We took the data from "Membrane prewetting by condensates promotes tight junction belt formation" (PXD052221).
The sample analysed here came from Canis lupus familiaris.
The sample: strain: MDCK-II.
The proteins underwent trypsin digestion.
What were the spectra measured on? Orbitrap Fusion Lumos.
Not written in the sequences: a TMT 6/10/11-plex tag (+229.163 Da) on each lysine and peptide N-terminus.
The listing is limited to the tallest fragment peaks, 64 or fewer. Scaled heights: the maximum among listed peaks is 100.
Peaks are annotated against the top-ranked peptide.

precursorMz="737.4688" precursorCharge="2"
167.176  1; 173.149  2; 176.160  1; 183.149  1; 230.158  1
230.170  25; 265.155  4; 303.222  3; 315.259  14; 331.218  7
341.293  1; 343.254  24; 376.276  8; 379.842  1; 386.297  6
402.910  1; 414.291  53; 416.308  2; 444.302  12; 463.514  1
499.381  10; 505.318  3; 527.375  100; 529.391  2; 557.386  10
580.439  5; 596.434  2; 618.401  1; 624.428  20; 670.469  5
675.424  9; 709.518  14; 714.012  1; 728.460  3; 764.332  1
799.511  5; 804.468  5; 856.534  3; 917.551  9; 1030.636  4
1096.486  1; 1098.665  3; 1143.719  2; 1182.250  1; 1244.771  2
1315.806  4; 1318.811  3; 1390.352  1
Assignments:
m/z 376.276: y1
m/z 505.318: y2
m/z 618.401: y3
m/z 675.424: y4
m/z 804.468: y5
m/z 917.551: y6
m/z 1030.636: y7
m/z 1143.719: y8
m/z 331.218: b1
m/z 444.302: b2
m/z 557.386: b3
m/z 670.469: b4
m/z 799.511: b5
m/z 856.534: b6
m/z 1098.665: b8
m/z 303.222: a1
m/z 416.308: a2
m/z 529.391: a3
m/z 728.460: p-H2O^2
m/z 230.170: whole tag
ID: TLILEGLEK [0.99]
Mods: only the fixed ones
Chemical formula: C62[13C]8H122N12[15N]2O19
Calculated monoisotopic mass: 1472.9220 Da
Precursor error: +0.7 ppm
Cleavages seen: 8 of 8
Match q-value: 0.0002
Order not fixed by the main ion series: none